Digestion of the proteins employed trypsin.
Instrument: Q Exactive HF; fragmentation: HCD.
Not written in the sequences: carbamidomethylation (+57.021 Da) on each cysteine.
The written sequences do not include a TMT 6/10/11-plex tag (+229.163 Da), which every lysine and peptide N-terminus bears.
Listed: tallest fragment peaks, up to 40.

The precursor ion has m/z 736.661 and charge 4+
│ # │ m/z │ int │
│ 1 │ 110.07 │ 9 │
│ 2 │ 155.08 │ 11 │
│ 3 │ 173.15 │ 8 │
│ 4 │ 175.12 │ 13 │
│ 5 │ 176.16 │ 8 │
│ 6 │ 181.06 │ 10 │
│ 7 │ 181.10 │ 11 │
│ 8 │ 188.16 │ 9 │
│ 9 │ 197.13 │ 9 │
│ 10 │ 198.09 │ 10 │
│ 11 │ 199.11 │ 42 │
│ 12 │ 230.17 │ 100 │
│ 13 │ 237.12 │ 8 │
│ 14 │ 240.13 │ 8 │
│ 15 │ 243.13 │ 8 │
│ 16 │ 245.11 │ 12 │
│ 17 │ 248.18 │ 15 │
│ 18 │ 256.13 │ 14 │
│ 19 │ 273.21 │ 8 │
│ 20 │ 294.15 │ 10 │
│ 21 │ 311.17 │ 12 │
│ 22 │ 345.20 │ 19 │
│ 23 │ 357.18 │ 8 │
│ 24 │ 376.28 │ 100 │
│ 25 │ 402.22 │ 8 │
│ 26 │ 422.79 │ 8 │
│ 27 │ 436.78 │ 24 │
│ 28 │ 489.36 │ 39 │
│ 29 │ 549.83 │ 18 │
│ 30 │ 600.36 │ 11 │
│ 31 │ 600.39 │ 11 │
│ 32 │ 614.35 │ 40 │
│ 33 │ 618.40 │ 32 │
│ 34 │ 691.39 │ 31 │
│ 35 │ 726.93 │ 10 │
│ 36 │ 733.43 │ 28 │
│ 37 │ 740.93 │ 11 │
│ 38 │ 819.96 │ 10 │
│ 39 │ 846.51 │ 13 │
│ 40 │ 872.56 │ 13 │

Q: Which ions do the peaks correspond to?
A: y1 +K 376.28, y2 +I 489.36, y3 +E 618.40, y4 +D 733.43, y5 +I 846.51, b1 +D 345.20, b2 +G 402.22, b4 +LK 872.56, b4^2 436.78, b6^2 +PE 549.83, b7^2 +E 614.35, b9^2 +PG 691.39, b10^2 +V 740.93, b12^2 +TG 819.96, y3-H2O 600.39, PG internal 155.08, EI internal 243.13, TGP internal 256.13, QID internal 357.18, whole tag 230.17

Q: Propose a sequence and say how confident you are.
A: DGLKPEEPGVTGPM[Oxidation]SQIDEIK
Match confidence: 90%

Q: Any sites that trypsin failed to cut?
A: The peptide contains none.

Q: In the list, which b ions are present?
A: b1, b2, b4, b6, b7, b9, b10 and b12.